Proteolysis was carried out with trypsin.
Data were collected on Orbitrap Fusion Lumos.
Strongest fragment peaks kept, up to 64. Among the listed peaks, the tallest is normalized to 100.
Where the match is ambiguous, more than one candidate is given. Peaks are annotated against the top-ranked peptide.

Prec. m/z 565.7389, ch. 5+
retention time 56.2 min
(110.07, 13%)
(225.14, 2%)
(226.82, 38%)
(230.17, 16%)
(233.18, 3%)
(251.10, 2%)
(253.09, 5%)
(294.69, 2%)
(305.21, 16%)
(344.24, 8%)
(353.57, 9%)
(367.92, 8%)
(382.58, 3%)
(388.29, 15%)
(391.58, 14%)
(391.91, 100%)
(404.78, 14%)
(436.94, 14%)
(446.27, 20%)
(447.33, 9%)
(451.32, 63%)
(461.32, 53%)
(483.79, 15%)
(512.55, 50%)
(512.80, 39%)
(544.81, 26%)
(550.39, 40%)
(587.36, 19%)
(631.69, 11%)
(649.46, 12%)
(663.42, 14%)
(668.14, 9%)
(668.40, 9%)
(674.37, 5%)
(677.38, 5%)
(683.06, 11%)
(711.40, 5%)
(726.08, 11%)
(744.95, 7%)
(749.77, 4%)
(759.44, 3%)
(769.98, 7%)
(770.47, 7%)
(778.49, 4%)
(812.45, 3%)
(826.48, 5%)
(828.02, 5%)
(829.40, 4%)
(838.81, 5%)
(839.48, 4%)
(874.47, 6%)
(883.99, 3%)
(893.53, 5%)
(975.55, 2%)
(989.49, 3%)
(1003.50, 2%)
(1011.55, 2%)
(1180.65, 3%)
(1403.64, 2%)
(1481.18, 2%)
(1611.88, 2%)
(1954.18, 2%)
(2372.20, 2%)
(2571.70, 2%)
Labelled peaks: 451.32 [y_1+], 550.39 [y_2+], 649.46 [y_3+], 778.49 [y_4+], 893.53 [y_5+], 663.42 [y_6++], 744.95 [y_7++], 826.48 [y_8++], 883.99 [y_9++], 404.78 [b_2++], 461.32 [b_3++], 353.57 [b_4+++], 587.36 [b_5++], 391.91 [b_5+++], 446.27 [b_6+++], 683.06 [b_9+++], 726.08 [b_10+++], 253.09 [int. HD], 677.38 [int. K[TMTpro]DE], 711.40 [int. YK[TMTpro]D], 759.44 [int. YYK[TMTpro]], 874.47 [int. DYYK[TMTpro]], 110.07 [H immonium], 305.21 [tag ion]
Hits:
#1 [TMTpro]-AK[TMTpro]LHDYYK[TMTpro]DEVVK[TMTpro] [secure, 99%]
PTMs: a TMTpro tag on the N-terminus, a TMTpro tag on K2, a TMTpro tag on K8 and a TMTpro tag on K13 | Precursor error: -2.1 ppm | Explained intensity: 55% | Measured neutral mass: 2823.658 Da | Residues the ladder does not order: A1-K2